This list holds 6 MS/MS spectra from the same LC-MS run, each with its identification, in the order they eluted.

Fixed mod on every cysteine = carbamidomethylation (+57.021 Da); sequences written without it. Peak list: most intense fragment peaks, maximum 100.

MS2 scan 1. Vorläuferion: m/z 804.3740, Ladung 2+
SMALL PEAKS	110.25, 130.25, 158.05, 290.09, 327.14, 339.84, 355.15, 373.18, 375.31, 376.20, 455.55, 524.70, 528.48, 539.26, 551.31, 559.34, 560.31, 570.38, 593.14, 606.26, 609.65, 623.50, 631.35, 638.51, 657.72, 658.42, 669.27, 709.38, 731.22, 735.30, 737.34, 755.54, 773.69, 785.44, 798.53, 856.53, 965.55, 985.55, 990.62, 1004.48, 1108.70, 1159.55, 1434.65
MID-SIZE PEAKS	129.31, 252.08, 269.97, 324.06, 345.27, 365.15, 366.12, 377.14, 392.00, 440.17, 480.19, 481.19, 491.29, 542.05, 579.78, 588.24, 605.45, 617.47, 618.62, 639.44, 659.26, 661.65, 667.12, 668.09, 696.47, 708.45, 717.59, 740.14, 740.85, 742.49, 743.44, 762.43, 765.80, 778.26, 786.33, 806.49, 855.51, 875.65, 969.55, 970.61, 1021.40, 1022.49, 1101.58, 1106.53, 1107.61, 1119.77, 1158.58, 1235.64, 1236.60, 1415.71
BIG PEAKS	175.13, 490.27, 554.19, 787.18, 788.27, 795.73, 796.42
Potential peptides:
1. ESGVEHNLHDISDR | 99%
Chemical formula: C65H102N22O26; Theoretical neutral mass: 1606.7336 Da; Precursor error: -0.1 ppm; Bond coverage: 13 of 13; Precursor neutral mass: 1606.733 Da; Stretches of unproven order: none
Annotation: 110.25 Imm-H; 175.13 y1; 290.09 y2; 345.27 a4; 355.15 b4-18; 373.18 b4; 377.14 y3; 490.27 y4; 491.29 y4 M+1; 554.19 y9^2; 588.24 y5-17; 605.45 y5; 606.26 y5 M+1; 639.44 b6; 668.09 y11^2; 696.47 y12^2; 735.30 b7-18; 740.14 y13^2; 742.49 y6; 743.44 y6 M+1; 795.73 prec-18^2; 855.51 y7; 856.53 y7 M+1; 969.55 y8; 985.55 b9-18; 1101.58 b10-17; 1106.53 y9; 1235.64 y10; 1415.71 b13-18

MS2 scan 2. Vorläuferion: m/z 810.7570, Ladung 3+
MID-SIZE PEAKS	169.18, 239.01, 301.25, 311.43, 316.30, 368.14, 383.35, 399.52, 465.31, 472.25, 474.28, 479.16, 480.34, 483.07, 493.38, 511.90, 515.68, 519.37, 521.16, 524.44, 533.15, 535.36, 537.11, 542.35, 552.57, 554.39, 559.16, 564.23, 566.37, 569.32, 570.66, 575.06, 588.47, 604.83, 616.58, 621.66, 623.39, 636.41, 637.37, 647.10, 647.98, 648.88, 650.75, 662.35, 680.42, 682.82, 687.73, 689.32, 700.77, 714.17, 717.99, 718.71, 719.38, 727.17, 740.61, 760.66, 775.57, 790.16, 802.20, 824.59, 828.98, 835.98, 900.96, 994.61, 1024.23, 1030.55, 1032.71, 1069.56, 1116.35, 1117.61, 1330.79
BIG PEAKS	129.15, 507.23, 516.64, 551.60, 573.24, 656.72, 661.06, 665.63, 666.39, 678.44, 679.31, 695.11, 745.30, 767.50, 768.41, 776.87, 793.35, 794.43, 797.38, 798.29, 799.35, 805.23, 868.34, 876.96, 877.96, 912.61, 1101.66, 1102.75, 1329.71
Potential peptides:
1. KAPAPAAAPPSAAPYGTNPGEGRPGK | 99%
Chemical formula: C107H168N32O33; Theoretical neutral mass: 2429.2452 Da; Precursor error: +1.7 ppm; Bond coverage: 14 of 25; Precursor neutral mass: 2429.249 Da; Stretches of unproven order: P3-A4, P10-S11, P14-Y15, G16-T17, P19-R23, P24-K26
Annotation: 129.15 y1-18; 301.25 y3; 368.14 b4; 465.31 b5; 480.34 b11^2; 519.37 b6-17; 551.60 b13^2; 665.63 y13^2; 678.44 b8; 760.66 b17^2; 768.41 y25^3; 775.57 b9; 797.38 y8; 798.29 y8 M+1; 805.23 prec-18^3; 876.96 y18^2; 912.61 y19^2; 1030.55 b12; 1069.56 y11; 1101.66 b13; 1102.75 b13 M+1; 1116.35 y24^2; 1329.71 y13; 1330.79 y13 M+1

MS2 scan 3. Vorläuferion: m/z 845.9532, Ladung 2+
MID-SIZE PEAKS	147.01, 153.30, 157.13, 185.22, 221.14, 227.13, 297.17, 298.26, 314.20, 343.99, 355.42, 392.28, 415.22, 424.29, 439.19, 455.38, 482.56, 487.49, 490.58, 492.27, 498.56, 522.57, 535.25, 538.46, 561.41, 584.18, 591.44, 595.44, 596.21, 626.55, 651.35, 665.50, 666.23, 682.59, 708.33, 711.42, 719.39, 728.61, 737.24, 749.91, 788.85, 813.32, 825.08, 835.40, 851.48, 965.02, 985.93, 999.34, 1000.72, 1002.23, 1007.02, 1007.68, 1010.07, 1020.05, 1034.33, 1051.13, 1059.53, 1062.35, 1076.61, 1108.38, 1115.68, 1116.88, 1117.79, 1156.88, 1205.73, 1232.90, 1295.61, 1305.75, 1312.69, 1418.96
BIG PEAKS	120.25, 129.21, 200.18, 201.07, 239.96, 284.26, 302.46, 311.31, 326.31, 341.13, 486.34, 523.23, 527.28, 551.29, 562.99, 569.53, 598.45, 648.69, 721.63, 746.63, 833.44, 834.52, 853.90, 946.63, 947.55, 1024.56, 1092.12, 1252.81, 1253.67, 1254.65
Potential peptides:
1. SLTSADGLISGTVQSVR | 90%
Chemical formula: C70H123N21O27; Theoretical neutral mass: 1689.8897 Da; Precursor error: +1.3 ppm; Bond coverage: 6 of 16; From protein: Basal-body rod modification protein FlgD (Mchl_0699, B7KZ90); Precursor neutral mass: 1689.892 Da; Stretches of unproven order: S1-L2, T3-D6, G11-R17
Annotation: 157.13 y1-18; 201.07 b2; 284.26 b3-18; 746.63 y7; 833.44 y8; 834.52 y8 M+1; 946.63 y9; 1059.53 y10; 1116.88 y11; 1312.69 b14-18

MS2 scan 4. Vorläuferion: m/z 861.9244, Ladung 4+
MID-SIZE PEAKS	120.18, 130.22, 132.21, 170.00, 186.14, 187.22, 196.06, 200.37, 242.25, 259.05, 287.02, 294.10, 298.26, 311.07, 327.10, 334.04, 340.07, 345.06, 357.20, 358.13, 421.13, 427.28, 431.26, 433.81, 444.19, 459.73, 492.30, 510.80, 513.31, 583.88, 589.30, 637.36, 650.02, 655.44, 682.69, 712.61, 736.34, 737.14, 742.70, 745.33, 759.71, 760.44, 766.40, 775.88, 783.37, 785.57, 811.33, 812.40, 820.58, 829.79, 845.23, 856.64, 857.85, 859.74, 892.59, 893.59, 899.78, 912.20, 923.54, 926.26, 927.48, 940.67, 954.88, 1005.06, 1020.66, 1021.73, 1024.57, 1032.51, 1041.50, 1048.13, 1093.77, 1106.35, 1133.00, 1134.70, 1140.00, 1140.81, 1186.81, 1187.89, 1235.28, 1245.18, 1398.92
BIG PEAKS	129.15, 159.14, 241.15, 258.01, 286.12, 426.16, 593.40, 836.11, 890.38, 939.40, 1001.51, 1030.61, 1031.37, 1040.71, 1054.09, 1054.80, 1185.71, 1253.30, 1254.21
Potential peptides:
1. WVASWFYPEAKPMETFTSTPGAERAPNVKF | 99%
Chemical formula: C162H230N38O44S; Theoretical neutral mass: 3443.6649 Da; Precursor error: +1.0 ppm; Bond coverage: 12 of 29; Precursor neutral mass: 3443.668 Da; Stretches of unproven order: W1-V2, P8-E9, A10-K11, P12-M13, E14-T15, F16-T19, P20-V28, K29-F30
Annotation: 120.18 Imm-F; 159.14 Imm-W; 258.01 a2; 286.12 b2; 294.10 y2; 357.20 b3; 426.16 b4-18; 427.28 b4-18 M+1; 444.19 b4; 593.40 y11^2; 811.33 y15^2; 836.11 y23^3; 890.38 y24^3; 926.26 y17^2; 939.40 y25^3; 1001.51 y26^3; 1040.71 y19^2; 1054.09 y28^3; 1140.00 y21^2; 1185.71 y11; 1186.81 y11 M+1; 1253.30 y23^2

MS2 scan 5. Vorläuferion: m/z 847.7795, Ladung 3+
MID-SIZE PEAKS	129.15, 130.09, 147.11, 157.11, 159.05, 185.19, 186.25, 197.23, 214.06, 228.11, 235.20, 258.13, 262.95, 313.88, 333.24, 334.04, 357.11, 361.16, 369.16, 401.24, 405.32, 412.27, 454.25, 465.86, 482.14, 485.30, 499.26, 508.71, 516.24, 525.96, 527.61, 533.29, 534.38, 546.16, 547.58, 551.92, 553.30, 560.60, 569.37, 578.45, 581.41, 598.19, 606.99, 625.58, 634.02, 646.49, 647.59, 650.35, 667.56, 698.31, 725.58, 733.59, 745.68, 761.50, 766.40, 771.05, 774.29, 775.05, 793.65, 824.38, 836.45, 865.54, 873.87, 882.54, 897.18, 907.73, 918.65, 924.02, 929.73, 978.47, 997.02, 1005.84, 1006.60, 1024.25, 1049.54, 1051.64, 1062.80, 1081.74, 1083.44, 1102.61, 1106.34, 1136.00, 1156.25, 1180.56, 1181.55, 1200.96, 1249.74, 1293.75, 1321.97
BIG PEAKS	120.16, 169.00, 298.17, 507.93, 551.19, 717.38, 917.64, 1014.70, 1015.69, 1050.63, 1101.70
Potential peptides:
1. VNGDFYKIDGALFSPAEAIVTSVK | 99%
Chemical formula: C117H181N27O36; Theoretical neutral mass: 2540.3163 Da; Precursor error: +0.2 ppm; Bond coverage: 12 of 23; From protein: Methenyltetrahydromethanopterin cyclohydrolase (mch, A0A1P8QVI0); Precursor neutral mass: 2540.317 Da; Stretches of unproven order: V1-N2, G3-F5, Y6-K7, I8-D9, G10-A11, A16-A18, I19-T21, S22-V23
Annotation: 120.16 Imm-F; 129.15 y1-18; 147.11 y1; 197.23 b2-17; 214.06 b2; 333.24 y3; 507.93 y10^2; 516.24 b5-17; 533.29 b5; 646.49 y6; 745.68 y15^2; 824.38 b7; 917.64 y9; 918.65 y9 M+1; 1014.70 y10; 1015.69 y10 M+1; 1101.70 y11; 1102.61 y11 M+1; 1180.56 b11; 1181.55 b11 M+1; 1293.75 b12

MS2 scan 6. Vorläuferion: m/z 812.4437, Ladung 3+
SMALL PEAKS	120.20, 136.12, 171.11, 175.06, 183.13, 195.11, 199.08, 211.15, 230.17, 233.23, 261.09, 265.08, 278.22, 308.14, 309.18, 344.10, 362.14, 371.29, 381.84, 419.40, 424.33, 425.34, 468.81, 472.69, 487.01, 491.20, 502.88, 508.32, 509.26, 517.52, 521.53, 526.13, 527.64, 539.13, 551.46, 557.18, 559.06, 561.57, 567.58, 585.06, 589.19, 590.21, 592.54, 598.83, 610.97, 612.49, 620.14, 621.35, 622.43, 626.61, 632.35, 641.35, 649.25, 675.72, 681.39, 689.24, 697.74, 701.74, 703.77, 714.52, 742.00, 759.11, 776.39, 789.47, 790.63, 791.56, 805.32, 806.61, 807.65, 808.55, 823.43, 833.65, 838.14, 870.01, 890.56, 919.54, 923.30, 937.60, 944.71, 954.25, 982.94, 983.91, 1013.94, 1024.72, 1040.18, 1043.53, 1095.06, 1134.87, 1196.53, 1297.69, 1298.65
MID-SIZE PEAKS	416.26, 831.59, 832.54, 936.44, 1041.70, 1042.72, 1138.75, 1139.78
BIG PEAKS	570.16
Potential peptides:
1. KQNPTGYFPYTPPLPLLYGLR | 99%
Chemical formula: C118H175N27O29; Theoretical neutral mass: 2434.3049 Da; Precursor error: +1.8 ppm; Bond coverage: 8 of 20; Precursor neutral mass: 2434.309 Da; Stretches of unproven order: K1-Y7, P9-T11, P15-L16, Y18-R21
Annotation: 120.20 Imm-F; 136.12 Imm-Y; 416.26 y7^2; 468.81 b8^2; 508.32 y4; 521.53 y9^2; 570.16 y10^2; 621.35 y5; 789.47 b7; 831.59 y7; 832.54 y7 M+1; 936.44 b8; 937.60 b8 M+1; 944.71 y8; 1041.70 y9; 1138.75 y10; 1139.78 y10 M+1; 1297.69 b11; 1298.65 b11 M+1

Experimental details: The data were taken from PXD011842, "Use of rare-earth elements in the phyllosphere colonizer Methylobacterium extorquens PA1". Sample source (organism): Methylorubrum extorquens PA1. The sample: strain: PA1; material: bacterial cells. Cleaved with trypsin. Fragmentation was carried out by HCD, with Orbitrap Fusion as the instrument. Fragments were measured at unit resolution, so match them within 0.5 m/z.